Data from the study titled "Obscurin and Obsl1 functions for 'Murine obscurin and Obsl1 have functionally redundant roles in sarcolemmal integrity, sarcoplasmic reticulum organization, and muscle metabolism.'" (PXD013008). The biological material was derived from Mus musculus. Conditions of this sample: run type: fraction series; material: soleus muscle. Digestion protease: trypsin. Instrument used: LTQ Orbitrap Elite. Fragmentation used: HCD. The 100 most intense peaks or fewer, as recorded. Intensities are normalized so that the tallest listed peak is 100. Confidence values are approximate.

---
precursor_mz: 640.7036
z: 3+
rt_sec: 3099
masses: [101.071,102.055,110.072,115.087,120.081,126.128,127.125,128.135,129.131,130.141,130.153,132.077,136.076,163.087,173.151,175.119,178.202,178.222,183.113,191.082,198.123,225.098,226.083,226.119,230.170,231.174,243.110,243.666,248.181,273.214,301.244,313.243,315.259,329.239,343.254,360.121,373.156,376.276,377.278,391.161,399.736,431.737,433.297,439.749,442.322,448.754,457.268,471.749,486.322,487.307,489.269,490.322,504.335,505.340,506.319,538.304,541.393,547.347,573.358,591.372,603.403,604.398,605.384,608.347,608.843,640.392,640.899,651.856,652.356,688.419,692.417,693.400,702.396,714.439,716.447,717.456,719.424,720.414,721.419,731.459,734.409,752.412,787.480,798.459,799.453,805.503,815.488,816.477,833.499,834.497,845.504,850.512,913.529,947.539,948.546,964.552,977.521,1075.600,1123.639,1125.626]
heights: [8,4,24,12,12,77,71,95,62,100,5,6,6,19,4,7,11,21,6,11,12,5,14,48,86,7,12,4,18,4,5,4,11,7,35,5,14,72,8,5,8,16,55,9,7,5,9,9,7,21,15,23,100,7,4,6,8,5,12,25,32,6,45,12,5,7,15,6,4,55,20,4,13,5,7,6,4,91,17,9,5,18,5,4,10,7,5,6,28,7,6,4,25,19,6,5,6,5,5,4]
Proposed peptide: [TMT6plex]-LFTELNQNQVQK[TMT6plex]
Certainty: 99%
Other candidates: nothing close
Elemental formula: C80[13C]8H144N20[15N]2O25 | Precursor mass error: +0.4 ppm | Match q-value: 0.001 | Protein match: Hexokinase-2 (Hk2, O08528) | Protein positions: 10-21 | Organism: Mus musculus | Peptide ends: one end was not made by the enzyme | Residues the ladder does not order: none
Ions assigned:
101.071 → imm. Q
102.055 → imm. E
120.081 → imm. F
126.128 → reporter
127.125 → reporter
128.135 → reporter
129.131 → reporter
130.141 → reporter
230.170 → whole tag
231.174 → whole tag isotope
315.259 → a1
343.254 → b1
376.276 → y1
377.278 → y1 isotope
486.322 → y2-H2O
487.307 → y2-NH3
490.322 → b2
504.335 → y2
505.340 → y2 isotope
573.358 → b3-H2O
591.372 → b3
603.403 → y3
692.417 → a4
702.396 → b4-H2O
714.439 → y4-NH3
720.414 → b4
721.419 → b4 isotope
731.459 → y4
805.503 → a5
815.488 → b5-H2O
833.499 → b5
834.497 → b5 isotope
845.504 → y5
947.539 → b6
948.546 → b6 isotope
1075.600 → b7